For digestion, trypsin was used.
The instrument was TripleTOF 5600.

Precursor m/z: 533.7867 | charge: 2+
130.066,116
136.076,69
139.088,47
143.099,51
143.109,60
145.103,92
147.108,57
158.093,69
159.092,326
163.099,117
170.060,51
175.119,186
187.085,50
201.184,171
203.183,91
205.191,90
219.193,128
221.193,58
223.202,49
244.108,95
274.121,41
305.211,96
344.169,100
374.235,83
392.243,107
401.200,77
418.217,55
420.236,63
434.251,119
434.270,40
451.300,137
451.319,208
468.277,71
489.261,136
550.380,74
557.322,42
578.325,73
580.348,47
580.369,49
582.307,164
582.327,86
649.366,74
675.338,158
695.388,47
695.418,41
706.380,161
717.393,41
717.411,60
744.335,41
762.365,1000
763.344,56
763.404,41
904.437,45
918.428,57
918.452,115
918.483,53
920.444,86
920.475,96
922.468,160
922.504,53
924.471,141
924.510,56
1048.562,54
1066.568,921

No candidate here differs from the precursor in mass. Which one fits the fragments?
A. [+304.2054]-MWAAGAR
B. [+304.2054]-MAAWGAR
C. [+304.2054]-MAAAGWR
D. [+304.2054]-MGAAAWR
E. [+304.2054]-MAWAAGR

C; [+304.2054]-MAAAGWR. b and y ions matched: 1 for A, 3 for B, 6 for C, 2 for D and 1 for E.

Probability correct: 0.98
Marked peaks: prec at 1066.568, W immonium at 159.092, y1 at 175.119, b5 at 706.380, y4 at 489.261, y2-NH3 at 344.169, tag ion at 305.211, y3-NH3 at 401.200, b4 at 649.366, b3 at 578.325, y1-NH3 at 158.093, y3 at 418.217